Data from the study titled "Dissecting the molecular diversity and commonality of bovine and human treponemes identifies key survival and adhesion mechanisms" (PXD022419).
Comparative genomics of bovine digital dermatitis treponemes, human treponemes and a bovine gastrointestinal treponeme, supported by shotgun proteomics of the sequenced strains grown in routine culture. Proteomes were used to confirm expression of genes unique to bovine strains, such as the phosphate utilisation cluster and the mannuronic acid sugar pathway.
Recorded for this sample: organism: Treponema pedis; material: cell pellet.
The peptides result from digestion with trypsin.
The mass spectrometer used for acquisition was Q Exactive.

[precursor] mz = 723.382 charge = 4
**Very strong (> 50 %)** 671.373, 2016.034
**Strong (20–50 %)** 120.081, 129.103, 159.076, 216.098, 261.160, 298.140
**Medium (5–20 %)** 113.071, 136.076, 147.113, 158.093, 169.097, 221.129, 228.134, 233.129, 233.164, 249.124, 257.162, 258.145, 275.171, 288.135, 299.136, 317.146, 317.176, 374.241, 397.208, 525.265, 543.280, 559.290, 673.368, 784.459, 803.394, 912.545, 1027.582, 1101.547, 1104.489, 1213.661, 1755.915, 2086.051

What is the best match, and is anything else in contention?
TGGTFLLNAPYGKDEIWDKIPAEVQK (99%)

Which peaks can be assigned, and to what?
120.081 (F immonium) | 129.103 (y1-H2O+) | 136.076 (Y immonium) | 147.113 (y1+) | 159.076 (b2+) | 169.097 (internal-AP) | 216.098 (b3+) | 221.129 (internal-TF-CO) | 228.134 (internal-LN) | 233.164 (internal-FL-CO) | 249.124 (internal-TF) | 257.162 (y2-H2O+) | 258.145 (y2-NH3+) | 261.160 (internal-FL) | 275.171 (y2+) | 298.140 (internal-PAE) | 299.136 (b4-H2O+) | 317.146 (b4+) | 374.241 (y3+) | 397.208 (internal-PAEV) | 525.265 (internal-PAEVQ) | 559.290 (b6-H2O+) | 671.373 (y6+) | 784.459 (y7+) | 912.545 (y8+) | 1027.582 (y9+) | 1213.661 (y10+) | 1755.915 (y15+) | 2016.034 (y17+)

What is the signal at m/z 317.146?
The peak at m/z 317.146 is the ion b4+, which here means the first 4 residues (TGGT), charge 1+.

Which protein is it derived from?
Pyruvate ferredoxin/flavodoxin oxidoreductase (TPE_0803, S6A867, Treponema pedis), residues 506 to 531.